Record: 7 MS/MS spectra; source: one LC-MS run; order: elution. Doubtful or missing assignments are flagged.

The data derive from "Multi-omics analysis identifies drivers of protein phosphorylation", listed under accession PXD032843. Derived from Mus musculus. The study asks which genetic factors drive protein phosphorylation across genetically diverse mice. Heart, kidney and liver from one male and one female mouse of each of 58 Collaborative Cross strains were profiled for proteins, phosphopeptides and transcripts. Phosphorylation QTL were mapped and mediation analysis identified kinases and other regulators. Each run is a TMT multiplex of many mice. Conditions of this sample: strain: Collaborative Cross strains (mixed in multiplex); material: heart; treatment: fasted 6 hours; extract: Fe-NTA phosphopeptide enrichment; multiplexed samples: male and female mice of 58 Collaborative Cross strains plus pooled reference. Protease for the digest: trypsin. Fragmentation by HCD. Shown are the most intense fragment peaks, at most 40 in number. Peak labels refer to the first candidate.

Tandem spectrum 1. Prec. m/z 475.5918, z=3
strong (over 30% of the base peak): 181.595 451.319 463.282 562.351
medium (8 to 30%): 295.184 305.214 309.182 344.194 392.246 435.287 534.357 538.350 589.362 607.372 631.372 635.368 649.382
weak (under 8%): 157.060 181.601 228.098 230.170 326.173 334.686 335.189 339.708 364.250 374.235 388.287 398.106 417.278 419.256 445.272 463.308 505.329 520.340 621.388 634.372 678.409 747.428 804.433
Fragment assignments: b2 463.28, y1 451.32, b3 562.35, b1 392.25, b4 649.38, a2 435.29, y2 538.35, whole tag 305.21, b4-H2O 631.37, y3-H3PO4 607.37, a3 534.36, y4-H3PO4²⁺ 339.71, y2-H2O 520.34, y4-H3PO4 678.41, b2-H2O 445.27, a4 621.39, a1 364.25
Rank 1: [+304.2071]-SAVSAS[+79.9663]SK[+304.2071]
Confidence in the match: 0.95
Modifications: a TMTpro tag on the N-terminus, phosphorylation on S6 and a TMTpro tag on K8
Error: -2.3 ppm
Backbone bonds with an ion: 6 of 7
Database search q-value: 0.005
Species: Mus musculus
Precursor neutral mass: 1423.754 Da

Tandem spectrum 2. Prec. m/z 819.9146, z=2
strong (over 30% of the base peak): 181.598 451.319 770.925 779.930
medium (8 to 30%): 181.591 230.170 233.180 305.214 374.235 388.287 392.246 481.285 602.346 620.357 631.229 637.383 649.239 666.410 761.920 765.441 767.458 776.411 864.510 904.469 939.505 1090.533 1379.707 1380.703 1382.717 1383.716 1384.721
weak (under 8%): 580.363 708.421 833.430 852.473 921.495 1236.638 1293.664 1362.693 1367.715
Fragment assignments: precursor-H3PO4²⁺ 770.93, y1 451.32, y3 637.38, whole tag 305.21, b3 620.36, y5 765.44, b3-H2O 602.35, b1 392.25, b7-H3PO4 904.47, b9-H3PO4 1090.53, b5-H3PO4 776.41, y4 708.42, y6 852.47, y2 580.36, y7-H3PO4 921.50, b6-H3PO4 833.43
Rank 1: [+304.2071]-SLDS[+79.9663]SGAGEK[+304.2071]
Confidence in the match: 0.50
Next best: [+304.2071]-S[+79.9663]LDSSGAGEK[+304.2071] (confidence 0.45)
Same sequence; the site is what is uncertain.
Species: Mus musculus
Precursor neutral mass: 1637.815 Da

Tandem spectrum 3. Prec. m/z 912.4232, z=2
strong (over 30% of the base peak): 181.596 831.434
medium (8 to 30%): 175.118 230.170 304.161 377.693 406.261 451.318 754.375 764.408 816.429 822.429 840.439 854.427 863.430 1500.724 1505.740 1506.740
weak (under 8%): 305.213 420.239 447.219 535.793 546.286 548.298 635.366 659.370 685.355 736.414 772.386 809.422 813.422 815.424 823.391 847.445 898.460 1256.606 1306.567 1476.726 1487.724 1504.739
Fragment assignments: y2 304.16, precursor-H3PO4²⁺ 863.43, y1 175.12, b5 764.41, b1 406.26, y5 659.37, y4 546.29, whole tag 305.21, b6-CH4SO 847.45, b4 635.37, a5 736.41, y7-H3PO4 815.42
Rank 1: [+304.2071]-TGTAEM[+15.9949]S[+79.9663]SILEER
Confidence in the match: 0.55
Next best: [+304.2071]-TGTAEM[+15.9949]SS[+79.9663]ILEER (confidence 0.40)
Same sequence; the site is what is uncertain.
Species: Mus musculus
Precursor neutral mass: 1822.832 Da

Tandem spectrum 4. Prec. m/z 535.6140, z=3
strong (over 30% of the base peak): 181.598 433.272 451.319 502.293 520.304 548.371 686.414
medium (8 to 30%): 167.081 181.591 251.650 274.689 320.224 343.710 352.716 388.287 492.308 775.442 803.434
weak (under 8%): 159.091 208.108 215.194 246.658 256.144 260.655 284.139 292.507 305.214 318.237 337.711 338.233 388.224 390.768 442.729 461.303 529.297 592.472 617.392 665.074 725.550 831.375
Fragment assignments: b2 520.30, y1 451.32, b2-H2O 502.29, b1 433.27, y2 548.37, y2²⁺ 274.69, y4-H3PO4²⁺ 352.72, a2 492.31, a4 775.44, b4 803.43, whole tag 305.21, PW-CO internal 256.14, PW internal 284.14, W immonium 159.09, y3-H3PO4 617.39
Rank 1: [+304.2071]-QSPWSS[+79.9663]PK[+304.2071]
Confidence in the match: 0.85
Next best: [+304.2071]-QSPWS[+79.9663]SPK[+304.2071] (confidence 0.15)
Same sequence; the site is what is uncertain.
Modifications: a TMTpro tag on the N-terminus, phosphorylation on S6 and a TMTpro tag on K8
Error: -3.4 ppm
Backbone bonds with an ion: 5 of 7
Species: Mus musculus
Precursor neutral mass: 1603.820 Da

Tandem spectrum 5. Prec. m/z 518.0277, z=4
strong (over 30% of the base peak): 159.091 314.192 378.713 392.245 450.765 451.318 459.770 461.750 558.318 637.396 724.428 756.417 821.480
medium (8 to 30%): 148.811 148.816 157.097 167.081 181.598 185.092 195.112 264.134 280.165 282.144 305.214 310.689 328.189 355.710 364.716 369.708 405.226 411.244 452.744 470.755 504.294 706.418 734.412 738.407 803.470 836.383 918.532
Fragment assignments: y1 451.32, b1 392.25, y5²⁺ 459.77, W immonium 159.09, y2 637.40, b5-H3PO4 756.42, b3-H3PO4 558.32, y4 821.48, y3 724.43, y5-H2O²⁺ 450.77, y2-NH3²⁺ 310.69, PS-H2O internal 167.08, PPS internal 282.14, PS internal 185.09, y4²⁺ 411.24, whole tag 305.21, PPS-H2O internal 264.13, PS-CO internal 157.10, y3-H2O 706.42, PP internal 195.11, y5 918.53, b5-H2O 836.38, y4-H2O 803.47
Rank 1: [+304.2071]-SPS[+79.9663]PTPSLPPSWK[+304.2071]
Confidence in the match: 0.95
Modifications: a TMTpro tag on the N-terminus, phosphorylation on S3 and a TMTpro tag on K13
Error: -3.6 ppm
Backbone bonds with an ion: 6 of 12
Species: Mus musculus
Precursor neutral mass: 2068.082 Da

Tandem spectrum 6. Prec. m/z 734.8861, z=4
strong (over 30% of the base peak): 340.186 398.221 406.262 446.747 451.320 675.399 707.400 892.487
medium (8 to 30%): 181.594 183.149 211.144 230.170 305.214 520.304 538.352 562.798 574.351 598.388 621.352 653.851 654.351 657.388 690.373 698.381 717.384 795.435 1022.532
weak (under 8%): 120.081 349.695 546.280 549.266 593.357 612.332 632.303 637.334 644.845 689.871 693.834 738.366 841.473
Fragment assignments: y5²⁺ 446.75, b4 675.40, y5 892.49, b1 406.26, PLE internal 340.19, y1 451.32, y4²⁺ 398.22, y4 795.44, PL internal 211.14, y3 698.38, y2 538.35, PL-CO internal 183.15, b3 574.35, whole tag 305.21, b4-H2O 657.39, b6-H3PO4 841.47, y3²⁺ 349.70
Rank 1: [+304.2071]-TPATPS[+79.9663]PEGVTAVPLEIPPC[+57.0215]SK[+304.2071]
Confidence in the match: 0.90
Modifications: a TMTpro tag on the N-terminus, phosphorylation on S6, carbamidomethylation on C20 and a TMTpro tag on K22
Error: -3.7 ppm
Backbone bonds with an ion: 8 of 21
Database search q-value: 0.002
Species: Mus musculus
Precursor neutral mass: 2935.515 Da

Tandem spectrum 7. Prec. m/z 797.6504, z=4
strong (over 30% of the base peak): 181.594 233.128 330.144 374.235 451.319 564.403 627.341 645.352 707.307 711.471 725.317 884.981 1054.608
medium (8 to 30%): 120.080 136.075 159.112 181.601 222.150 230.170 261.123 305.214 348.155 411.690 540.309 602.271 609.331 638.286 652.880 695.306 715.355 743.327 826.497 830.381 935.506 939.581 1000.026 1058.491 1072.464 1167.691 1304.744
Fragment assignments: b4-H2O 725.32, y1 451.32, PY-CO internal 233.13, SPY-H2O internal 330.14, y12²⁺ 884.98, y6 1054.61, y2 564.40, y3 711.47, b4-H3PO4 645.35, SPY internal 348.16, b3-H2O 638.29, y5 939.58, y4 826.50, PY internal 261.12, y7 1167.69, F immonium 120.08, b7-H2O 1072.46, y13²⁺ 935.51, PYGFH internal 602.27, y8²⁺ 652.88, b16-H2O²⁺ 1058.49, y8 1304.74, whole tag 305.21, b4 743.33, y14²⁺ 1000.03, Y immonium 136.08, PYGFHL internal 715.36
Rank 1: [+304.2071]-S[+79.9663]PSSPYSVETPYGFHLDLDFLK[+304.2071]
Confidence in the match: 0.98
Modifications: a TMTpro tag on the N-terminus, phosphorylation on S1 and a TMTpro tag on K22
Error: -2.7 ppm
Backbone bonds with an ion: 12 of 21
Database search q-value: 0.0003
Species: Mus musculus
Precursor neutral mass: 3186.572 Da